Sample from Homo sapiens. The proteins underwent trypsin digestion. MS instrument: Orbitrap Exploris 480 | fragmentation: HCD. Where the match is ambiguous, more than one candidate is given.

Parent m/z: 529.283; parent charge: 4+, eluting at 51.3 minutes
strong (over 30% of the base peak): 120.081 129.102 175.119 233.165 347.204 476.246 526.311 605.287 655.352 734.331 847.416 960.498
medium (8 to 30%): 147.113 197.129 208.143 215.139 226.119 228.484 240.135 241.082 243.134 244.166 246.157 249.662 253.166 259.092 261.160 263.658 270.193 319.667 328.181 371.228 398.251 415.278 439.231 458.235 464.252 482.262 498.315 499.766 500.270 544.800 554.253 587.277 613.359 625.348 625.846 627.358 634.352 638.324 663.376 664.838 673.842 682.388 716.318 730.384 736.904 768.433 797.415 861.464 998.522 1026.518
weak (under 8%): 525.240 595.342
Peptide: IRQQEIEEKLIEEETAR (99%)
Modifications: none | Formula: C89H152N26O33 | Theoretical neutral mass: 2113.1015 Da | Share of listed intensity explained: 63% | Bonds covered: 14 of 16 | Source protein: Arginine and glutamate-rich protein 1 (ARGLU1, Q9NWB6) | Position in protein: 116-132 | Species: Homo sapiens | Precursor neutral mass: 2113.103 Da
What each peak is:
175.119	y(1)
215.139	internal EI-CO
241.082	internal EE-H2O
243.134	internal EI
246.157	y(2)
253.166	b(2)-NH3
259.092	internal EE
263.658	b(4)^2
270.193	b(2)
319.667	b(5)-NH3^2
328.181	b(5)^2
347.204	y(3)
371.228	internal EKL
398.251	b(3)
458.235	y(4)-H2O
476.246	y(4)
498.315	a(4)
500.270	internal IEEK
526.311	b(4)
544.800	y(9)^2
587.277	y(5)-H2O
605.287	y(5)
625.348	b(10)-H2O^2
625.846	b(10)-NH3^2
627.358	a(5)
634.352	b(10)^2
638.324	b(5)-NH3
655.352	b(5)
664.838	y(11)-H2O^2
673.842	y(11)^2
682.388	b(11)-NH3^2
716.318	y(6)-H2O
730.384	y(12)^2
734.331	y(6)
768.433	b(6)
847.416	y(7)
960.498	y(8)
998.522	a(8)
1026.518	b(8)